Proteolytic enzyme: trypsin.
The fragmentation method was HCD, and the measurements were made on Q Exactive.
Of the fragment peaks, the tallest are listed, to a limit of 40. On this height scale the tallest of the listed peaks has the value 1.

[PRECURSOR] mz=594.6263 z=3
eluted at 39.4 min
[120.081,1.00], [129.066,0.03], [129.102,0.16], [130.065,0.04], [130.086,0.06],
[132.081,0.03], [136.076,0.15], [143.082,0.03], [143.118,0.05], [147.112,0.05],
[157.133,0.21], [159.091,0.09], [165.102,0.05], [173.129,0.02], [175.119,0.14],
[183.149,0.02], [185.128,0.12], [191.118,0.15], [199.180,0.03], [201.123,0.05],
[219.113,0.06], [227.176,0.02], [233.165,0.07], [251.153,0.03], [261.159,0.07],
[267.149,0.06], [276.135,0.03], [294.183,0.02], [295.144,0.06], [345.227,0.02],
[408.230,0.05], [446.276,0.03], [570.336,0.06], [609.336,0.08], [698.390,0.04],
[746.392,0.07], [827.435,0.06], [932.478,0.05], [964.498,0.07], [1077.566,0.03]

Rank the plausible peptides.
AFFQQDLWHYTVAR
Chance of being right: 90%

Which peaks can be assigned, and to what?
120.081 imm(F); 191.118 a2; 136.076 imm(Y); 175.119 y1; 159.091 imm(W); 609.336 y5; 746.392 y6; 267.149 FF-CO internal; 219.113 b2; 295.144 FF internal; 201.123 TV internal; 932.478 y7; 446.276 y4; 276.135 FQ internal; 173.129 TV-CO internal; 345.227 y3

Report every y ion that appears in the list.
y1, y3, y4, y5, y6 and y7.

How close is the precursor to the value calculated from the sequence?
Taking 594.6301 as the calculated m/z, the error equals -6.4 ppm.

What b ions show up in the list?
b2.